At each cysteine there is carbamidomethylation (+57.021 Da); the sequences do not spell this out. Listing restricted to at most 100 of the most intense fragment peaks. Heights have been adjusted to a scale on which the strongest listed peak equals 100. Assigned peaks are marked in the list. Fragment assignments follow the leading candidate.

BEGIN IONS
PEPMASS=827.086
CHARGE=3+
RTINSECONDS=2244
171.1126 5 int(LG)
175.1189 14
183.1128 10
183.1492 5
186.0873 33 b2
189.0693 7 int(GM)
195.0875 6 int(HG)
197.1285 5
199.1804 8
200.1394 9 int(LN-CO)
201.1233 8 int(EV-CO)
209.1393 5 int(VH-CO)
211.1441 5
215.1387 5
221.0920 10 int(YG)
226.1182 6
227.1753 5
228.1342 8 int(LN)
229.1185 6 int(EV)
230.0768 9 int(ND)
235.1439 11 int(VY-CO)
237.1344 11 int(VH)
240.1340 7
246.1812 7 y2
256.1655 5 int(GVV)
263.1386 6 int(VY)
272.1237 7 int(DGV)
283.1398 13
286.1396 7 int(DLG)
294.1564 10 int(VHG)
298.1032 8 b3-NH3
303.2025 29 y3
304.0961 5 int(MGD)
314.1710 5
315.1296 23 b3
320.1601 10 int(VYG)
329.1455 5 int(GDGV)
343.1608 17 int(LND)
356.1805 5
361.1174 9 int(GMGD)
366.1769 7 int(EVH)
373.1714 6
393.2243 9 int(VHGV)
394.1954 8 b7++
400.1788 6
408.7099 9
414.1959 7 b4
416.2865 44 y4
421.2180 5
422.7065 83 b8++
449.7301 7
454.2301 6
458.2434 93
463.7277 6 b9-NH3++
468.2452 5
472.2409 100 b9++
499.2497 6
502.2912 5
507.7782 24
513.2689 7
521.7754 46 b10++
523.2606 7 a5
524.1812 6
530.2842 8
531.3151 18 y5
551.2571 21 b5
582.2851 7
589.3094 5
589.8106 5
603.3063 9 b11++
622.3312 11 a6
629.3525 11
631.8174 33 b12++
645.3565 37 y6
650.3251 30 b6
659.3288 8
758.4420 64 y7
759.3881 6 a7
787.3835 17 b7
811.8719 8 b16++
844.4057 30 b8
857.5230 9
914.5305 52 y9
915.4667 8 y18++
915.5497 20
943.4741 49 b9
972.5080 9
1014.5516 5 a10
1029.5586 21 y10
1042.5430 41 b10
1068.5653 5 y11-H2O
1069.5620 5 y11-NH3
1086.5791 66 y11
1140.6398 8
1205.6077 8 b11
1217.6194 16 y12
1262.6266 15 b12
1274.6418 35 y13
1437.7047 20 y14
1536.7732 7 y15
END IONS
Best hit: GQEVHVHGVVYGMGDGVLNDLGVK (99%)
Formula: C108H171N31O34S | Backbone bonds with an ion: 21 of 23 | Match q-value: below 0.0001 | Protein's organism: Aliivibrio salmonicida | Observed mass: 2478.236 Da

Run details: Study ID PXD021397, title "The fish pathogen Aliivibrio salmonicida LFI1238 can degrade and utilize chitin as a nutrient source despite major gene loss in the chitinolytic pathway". Origin (species): Aliivibrio salmonicida LFI1238. Recorded for this sample: strain: LFI1238; medium: minimal medium with 1% beta-chitin as sole carbon source; time: mid-exponential phase. Digestion: trypsin. Run on Q Exactive, fragmented with HCD.